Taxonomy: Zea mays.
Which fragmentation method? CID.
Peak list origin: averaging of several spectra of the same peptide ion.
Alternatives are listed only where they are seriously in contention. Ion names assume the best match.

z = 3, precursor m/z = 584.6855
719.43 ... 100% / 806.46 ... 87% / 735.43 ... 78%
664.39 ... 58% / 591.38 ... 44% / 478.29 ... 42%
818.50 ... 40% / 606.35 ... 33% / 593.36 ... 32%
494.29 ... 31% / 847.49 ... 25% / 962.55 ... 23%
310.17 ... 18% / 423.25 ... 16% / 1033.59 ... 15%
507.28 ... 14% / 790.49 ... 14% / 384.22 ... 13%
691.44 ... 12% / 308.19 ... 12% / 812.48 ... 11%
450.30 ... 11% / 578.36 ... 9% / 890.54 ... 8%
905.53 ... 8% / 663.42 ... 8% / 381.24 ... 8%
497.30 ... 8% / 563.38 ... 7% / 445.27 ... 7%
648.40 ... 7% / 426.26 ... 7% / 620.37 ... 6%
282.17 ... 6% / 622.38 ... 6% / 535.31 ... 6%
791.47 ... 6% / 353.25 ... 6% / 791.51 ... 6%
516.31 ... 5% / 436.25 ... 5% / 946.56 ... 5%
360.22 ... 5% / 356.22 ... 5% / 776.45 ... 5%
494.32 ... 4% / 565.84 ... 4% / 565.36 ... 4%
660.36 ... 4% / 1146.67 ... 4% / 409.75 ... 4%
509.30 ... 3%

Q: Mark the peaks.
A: y2 = 310.17, y3 = 423.25, y4 = 494.29, y5 = 593.36, y6 = 664.39, y7 = 735.43, y8 = 806.46, y9 = 905.53, y10 = 962.55, y11 = 1033.59, y12 = 1146.67, y17²⁺ = 812.48, b5 = 436.25, b6 = 507.28, b7 = 606.35, b8 = 719.43, b10 = 847.49, b11 = 946.56, a7 = 578.36, a8 = 691.44, PLA internal = 282.17, PPL internal = 308.19, PLAV internal = 381.24, PPLAV internal = 478.29, PLAVL internal = 494.32, PLAVLA internal = 565.36, PPLAVL internal = 591.38

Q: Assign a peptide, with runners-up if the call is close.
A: GAPPLAVLAGVAAAVAIYK, almost certain

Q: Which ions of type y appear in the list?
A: y2, y3, y4, y5, y6, y7, y8, y9, y10, y11, y12 and y17.